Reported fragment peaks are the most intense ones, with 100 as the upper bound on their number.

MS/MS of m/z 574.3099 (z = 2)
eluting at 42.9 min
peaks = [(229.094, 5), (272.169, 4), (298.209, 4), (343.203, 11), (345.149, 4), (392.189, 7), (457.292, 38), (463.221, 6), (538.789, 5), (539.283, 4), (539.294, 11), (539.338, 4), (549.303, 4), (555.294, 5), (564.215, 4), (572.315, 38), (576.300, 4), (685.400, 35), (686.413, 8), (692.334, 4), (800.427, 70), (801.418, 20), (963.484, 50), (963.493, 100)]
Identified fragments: y8 (963.493), y7 (800.427), y5 (572.315), y4 (457.292), y6 (685.400), y6 2+ (343.203), b4 (463.221), y5-NH3 (555.294), y9 2+ (538.789), y2 (272.169), b5 (576.300)
Peptide matches:
1. ALYDLN(deam)GKPR [confident, 99%]
Chemical formula: C51H82N14O16; Monoisotopic mass: 1146.6033 Da; Precursor error: +1.7 ppm; Cleavages seen: 7 of 9

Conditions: Digestion: trypsin. Tandem mass spectra were obtained on timsTOF HT.